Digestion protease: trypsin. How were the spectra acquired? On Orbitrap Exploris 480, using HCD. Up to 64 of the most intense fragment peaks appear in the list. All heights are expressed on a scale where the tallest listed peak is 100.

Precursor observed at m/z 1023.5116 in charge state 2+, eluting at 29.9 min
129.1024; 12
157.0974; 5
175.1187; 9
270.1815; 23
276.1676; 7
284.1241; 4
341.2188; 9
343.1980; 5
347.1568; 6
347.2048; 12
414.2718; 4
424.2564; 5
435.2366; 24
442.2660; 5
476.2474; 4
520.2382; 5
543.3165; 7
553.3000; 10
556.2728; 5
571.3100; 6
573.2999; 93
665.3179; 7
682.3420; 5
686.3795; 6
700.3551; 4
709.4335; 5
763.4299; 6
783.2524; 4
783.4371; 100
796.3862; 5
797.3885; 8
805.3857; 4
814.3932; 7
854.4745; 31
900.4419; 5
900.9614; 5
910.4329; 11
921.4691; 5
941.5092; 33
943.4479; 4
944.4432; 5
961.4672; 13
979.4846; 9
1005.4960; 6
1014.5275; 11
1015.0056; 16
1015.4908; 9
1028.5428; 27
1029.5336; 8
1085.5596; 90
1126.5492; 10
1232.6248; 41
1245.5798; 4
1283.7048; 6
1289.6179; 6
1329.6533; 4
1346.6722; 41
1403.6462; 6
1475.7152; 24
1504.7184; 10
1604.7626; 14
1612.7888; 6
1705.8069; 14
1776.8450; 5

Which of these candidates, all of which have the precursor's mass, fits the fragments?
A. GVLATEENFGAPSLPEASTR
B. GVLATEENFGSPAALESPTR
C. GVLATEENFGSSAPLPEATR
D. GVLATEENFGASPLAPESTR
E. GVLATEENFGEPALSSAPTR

C, which is GVLATEENFGSSAPLPEATR. The number of matched b and y ions is 19 for A, 19 for B, 25 for C, 18 for D and 18 for E.

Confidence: 0.99
Assigned peaks: 175.1187 [y1+]; 276.1676 [y2+]; 347.2048 [y3+]; 476.2474 [y4+]; 573.2999 [y5+]; 686.3795 [y6+]; 783.4371 [y7+]; 854.4745 [y8+]; 941.5092 [y9+]; 1028.5428 [y10+]; 1085.5596 [y11+]; 1232.6248 [y12+]; 1346.6722 [y13+]; 1475.7152 [y14+]; 1604.7626 [y15+]; 1705.8069 [y16+]; 1776.8450 [y17+]; 157.0974 [b2+]; 270.1815 [b3+]; 341.2188 [b4+]; 442.2660 [b5+]; 571.3100 [b6+]; 700.3551 [b7+]; 814.3932 [b8+]; 961.4672 [b9+]; 556.2728 [y5-NH3+]; 1329.6533 [y13-NH3+]; 424.2564 [b5-H2O+]; 553.3000 [b6-H2O+]; 682.3420 [b7-H2O+]; 796.3862 [b8-H2O+]; 943.4479 [b9-H2O+]; 944.4432 [b9-NH3+]; 1245.5798 [b13-H2O+]; 129.1024 [a2+]; 414.2718 [a5+]; 543.3165 [a6+]; 1015.0056 [prec-NH3++]